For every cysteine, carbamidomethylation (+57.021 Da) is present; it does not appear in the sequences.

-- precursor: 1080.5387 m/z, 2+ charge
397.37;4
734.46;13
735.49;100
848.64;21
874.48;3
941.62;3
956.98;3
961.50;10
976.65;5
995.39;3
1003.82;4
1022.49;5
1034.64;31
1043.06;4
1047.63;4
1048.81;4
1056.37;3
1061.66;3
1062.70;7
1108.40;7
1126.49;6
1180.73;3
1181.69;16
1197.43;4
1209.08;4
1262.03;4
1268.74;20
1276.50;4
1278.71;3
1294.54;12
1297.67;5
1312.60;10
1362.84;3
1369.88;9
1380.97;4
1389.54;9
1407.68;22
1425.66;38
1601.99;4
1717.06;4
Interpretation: LQAMDTMTSFWIPQLGGQK(+8)
ID confidence: 0.99
Alternative assignments: none
Modified residues: a heavy SILAC label on K19; Elemental formula: C90[13C]6H150N22[15N]2O28S2; Precursor error: -0.3 ppm; Matched intensity: 74%; Bond coverage: 8 of 18; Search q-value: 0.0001; Species: Staphylococcus aureus
Matched peaks: 397.37 (y4), 735.49 (y7), 848.64 (y8), 874.48 (b8-H2O), 961.50 (b9-H2O), 1034.64 (y9), 1108.40 (b10-H2O), 1126.49 (b10), 1181.69 (y10), 1268.74 (y11), 1294.54 (b11-H2O), 1312.60 (b11), 1369.88 (y12), 1407.68 (b12-H2O), 1425.66 (b12), 1601.99 (y14)

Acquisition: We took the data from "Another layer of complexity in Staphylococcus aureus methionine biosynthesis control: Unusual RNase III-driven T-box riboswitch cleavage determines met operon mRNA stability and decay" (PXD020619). The specimen is from Staphylococcus aureus subsp. aureus str. Newman. Sample conditions: strain: Newman; material: cells; medium: chemically defined medium without methionine; treatment: methionine addition after methionine deprivation; dose: 10 mM methionine. The protein sample was treated with trypsin for digestion. Fragment m/z values are accurate only to about 0.5.